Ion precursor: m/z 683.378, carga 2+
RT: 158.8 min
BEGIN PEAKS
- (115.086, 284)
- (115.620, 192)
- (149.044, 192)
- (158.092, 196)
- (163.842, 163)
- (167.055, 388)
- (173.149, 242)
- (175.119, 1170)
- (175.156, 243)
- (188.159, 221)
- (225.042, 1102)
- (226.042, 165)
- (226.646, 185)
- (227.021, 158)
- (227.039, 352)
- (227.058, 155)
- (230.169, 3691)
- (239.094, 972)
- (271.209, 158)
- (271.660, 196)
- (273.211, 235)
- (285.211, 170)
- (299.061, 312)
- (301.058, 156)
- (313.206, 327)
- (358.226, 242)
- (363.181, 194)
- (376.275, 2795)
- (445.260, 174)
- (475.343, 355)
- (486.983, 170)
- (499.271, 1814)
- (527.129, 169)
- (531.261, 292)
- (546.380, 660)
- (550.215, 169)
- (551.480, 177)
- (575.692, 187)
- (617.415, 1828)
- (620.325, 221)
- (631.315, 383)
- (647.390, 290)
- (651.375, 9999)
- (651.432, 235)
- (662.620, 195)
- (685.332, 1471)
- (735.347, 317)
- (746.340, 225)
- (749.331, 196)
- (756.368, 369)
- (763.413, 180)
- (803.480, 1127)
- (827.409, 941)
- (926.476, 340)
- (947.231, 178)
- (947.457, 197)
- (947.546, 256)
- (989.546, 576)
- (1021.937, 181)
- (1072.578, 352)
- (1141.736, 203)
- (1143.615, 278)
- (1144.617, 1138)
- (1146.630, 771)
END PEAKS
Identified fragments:
- y1, 376.275
- y2, 475.343
- y3, 546.380
- y4, 617.415
- y6, 803.480
- y8, 989.546
- b5, 749.331
- b3-64, 499.271
- b5-64, 685.332
- b6-64, 756.368
- b7-64, 827.409
- b8-64, 926.476
- precursor-64^2, 651.375
- intact tag, 230.169
Proposed sequence: (tmt)-M(ox)ADADAAVK(tmt) - almost certain, 99%
PTMs: a TMT 6/10/11-plex tag on the N-terminus, oxidation on M1 and a TMT 6/10/11-plex tag on K9 | Theoretical neutral mass: 1364.7375 Da | Explained intensity: 63% | Bond coverage: 6 of 8 | From protein: Uncharacterized protein (CHLRE_03g156700v5, A0A2K3DW27) | Position in protein: 403-411

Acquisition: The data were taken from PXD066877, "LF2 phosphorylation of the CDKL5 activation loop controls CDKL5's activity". The sample derives from Chlamydomonas reinhardtii. Experimental condition: method: TMT 6-plex, Q Exactive Plus. For digestion, trypsin was used. How were the ions fragmented? By HCD.